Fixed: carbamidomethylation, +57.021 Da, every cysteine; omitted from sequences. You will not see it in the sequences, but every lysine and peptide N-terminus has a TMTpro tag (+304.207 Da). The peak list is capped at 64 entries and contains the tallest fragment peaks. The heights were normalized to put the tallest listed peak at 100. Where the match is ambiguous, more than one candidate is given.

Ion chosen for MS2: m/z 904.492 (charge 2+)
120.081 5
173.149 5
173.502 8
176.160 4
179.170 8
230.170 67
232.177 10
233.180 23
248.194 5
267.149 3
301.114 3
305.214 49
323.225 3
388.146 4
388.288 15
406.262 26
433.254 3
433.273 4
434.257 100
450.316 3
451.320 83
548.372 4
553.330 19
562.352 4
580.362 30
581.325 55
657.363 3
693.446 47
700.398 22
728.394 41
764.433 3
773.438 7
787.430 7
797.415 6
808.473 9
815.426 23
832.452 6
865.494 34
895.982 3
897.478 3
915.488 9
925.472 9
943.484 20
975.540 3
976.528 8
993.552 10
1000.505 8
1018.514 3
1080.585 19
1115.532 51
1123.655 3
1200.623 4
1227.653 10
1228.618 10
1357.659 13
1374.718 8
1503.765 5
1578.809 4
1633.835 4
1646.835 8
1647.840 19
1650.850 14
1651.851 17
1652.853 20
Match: EFFSQGDLEK (99%)
Monoisotopic mass: 1806.9649 Da; Bonds covered: 9 of 9; Protein match: cGMP-dependent 3',5'-cyclic phosphodiesterase (Pde2a, Q01062); Stretches of unproven order: none
What each peak is: b1 at 434.257 | y1 at 451.320 | b2 at 581.325 | b7 at 1115.532 | intact tag at 305.214 | y3 at 693.446 | b3 at 728.394 | y5 at 865.494 | y2 at 580.362 | a1 at 406.262 | b4 at 815.426 | a3 at 700.398 | b5 at 943.484 | y7 at 1080.585 | a2 at 553.330 | b9 at 1357.659 | y6 at 993.552 | y8 at 1227.653 | b8 at 1228.618 | b5-H2O at 925.472 | y4 at 808.473 | a5 at 915.488 | y9 at 1374.718 | b6 at 1000.505 | y6-NH3 at 976.528 | a4 at 787.430 | b4-H2O at 797.415 | imm(F) at 120.081 | int. SQGD at 388.146 | y2-H2O at 562.352 | a8 at 1200.623 | y6-H2O at 975.540 | parent-NH3++ at 895.982 | int. QGD at 301.114 | y5++ at 433.254

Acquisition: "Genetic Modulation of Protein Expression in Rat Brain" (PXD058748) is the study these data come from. This sample is of Rattus norvegicus origin. Sample details: material: whole brain. For digestion, trypsin was used. Spectra were acquired by HCD fragmentation; the instrument was Orbitrap Fusion.